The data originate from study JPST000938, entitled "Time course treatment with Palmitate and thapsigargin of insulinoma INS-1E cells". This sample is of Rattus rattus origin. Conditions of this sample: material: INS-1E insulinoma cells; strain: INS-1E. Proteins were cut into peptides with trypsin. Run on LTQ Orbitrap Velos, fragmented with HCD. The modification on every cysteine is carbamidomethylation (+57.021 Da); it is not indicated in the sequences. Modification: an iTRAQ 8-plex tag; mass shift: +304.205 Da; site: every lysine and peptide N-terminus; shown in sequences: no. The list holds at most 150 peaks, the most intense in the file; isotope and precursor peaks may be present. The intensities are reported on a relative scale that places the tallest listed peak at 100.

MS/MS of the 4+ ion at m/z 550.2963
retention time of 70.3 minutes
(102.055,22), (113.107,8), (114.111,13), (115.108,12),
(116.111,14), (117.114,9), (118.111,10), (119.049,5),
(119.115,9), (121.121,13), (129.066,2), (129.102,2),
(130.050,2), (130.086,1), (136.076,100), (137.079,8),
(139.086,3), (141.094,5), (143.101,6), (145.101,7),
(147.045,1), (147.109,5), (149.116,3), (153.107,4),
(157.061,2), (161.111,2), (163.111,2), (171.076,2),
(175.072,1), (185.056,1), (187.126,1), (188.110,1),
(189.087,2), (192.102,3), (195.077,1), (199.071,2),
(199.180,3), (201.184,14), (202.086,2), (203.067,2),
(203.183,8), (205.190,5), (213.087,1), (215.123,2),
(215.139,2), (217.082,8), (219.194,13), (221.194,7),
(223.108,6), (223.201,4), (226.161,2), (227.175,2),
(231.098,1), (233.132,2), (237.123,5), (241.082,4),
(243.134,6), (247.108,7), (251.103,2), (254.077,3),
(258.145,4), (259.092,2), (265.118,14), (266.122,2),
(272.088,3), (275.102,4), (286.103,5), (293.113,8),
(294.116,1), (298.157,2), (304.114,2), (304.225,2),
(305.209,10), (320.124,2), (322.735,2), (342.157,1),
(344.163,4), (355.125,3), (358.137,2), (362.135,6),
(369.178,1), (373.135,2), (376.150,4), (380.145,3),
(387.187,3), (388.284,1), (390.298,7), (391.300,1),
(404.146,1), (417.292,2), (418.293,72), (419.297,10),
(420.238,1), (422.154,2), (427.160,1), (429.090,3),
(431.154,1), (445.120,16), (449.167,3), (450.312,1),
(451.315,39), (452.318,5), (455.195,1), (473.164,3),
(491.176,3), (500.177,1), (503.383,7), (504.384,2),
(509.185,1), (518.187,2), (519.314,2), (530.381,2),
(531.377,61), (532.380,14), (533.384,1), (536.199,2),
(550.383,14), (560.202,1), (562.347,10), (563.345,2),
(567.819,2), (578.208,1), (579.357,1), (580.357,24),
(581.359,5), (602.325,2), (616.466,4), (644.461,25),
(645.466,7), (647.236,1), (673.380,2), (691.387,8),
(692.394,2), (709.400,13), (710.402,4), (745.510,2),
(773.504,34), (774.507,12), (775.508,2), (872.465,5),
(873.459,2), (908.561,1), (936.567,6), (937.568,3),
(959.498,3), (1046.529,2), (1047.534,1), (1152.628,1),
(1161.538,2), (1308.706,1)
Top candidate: LLLEYTDSSYEEK (firm)
PTMs: only the fixed ones | Chemical formula: C85[13C]14H156N20[15N]2O33 | Calculated mass: 2197.1616 Da | Mass error: -2.5 ppm | Explained intensity: 77% | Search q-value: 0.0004 | Order taken from the database: none
What each peak is: 102.06 Imm-E, 113.11 tag reporter, 114.11 tag reporter, 115.11 tag reporter, 116.11 tag reporter, 117.11 tag reporter, 118.11 tag reporter, 119.12 tag reporter, 121.12 tag reporter, 136.08 Imm-Y, 137.08 Imm-Y 13C, 157.06 SS-H2O internal, 175.07 SS internal, 185.06 DS-H2O internal, 189.09 TD-CO internal, 199.07 TD-H2O internal, 199.18 LL-CO internal, 203.07 DS internal, 215.14 LE-CO internal, 217.08 TD internal, 223.11 SY-CO internal, 226.16 y1++, 227.18 LL internal, 231.10 EE-CO internal, 237.12 YT-CO internal, 241.08 EE-H2O internal, 243.13 LE internal, 247.11 YT-H2O internal, 251.10 SY internal, 259.09 EE internal, 265.12 YT internal, 266.12 YT internal 13C, 275.10 EY-H2O internal, 286.10 TDS-H2O internal, 293.11 EY internal, 294.12 EY internal 13C, 304.11 TDS internal, 305.21 whole tag, 362.14 YTD-H2O internal, 380.15 YTD internal, 390.30 a1, 391.30 a1 13C, 404.15 YEE-H2O internal, 418.29 b1, 419.30 b1 13C, 422.15 YEE internal, 451.32 y1, 452.32 y1 13C, 503.38 a2, 504.38 a2 13C, 509.19 EYTD internal, 531.38 b2, 532.38 b2 13C, 533.38 b2 13C2, 562.35 y2-H2O, 563.35 y2-H2O 13C, 580.36 y2, 581.36 y2 13C, 616.47 a3, 644.46 b3, 645.47 b3 13C, 691.39 y3-H2O, 692.39 y3-H2O 13C, 709.40 y3, 710.40 y3 13C, 745.51 a4, 773.50 b4, 774.51 b4 13C, 775.51 b4 13C2, 872.47 y4, 873.46 y4 13C, 908.56 a5, 936.57 b5, 937.57 b5 13C, 959.50 y5, 1046.53 y6, 1047.53 y6 13C, 1152.63 b7, 1161.54 y7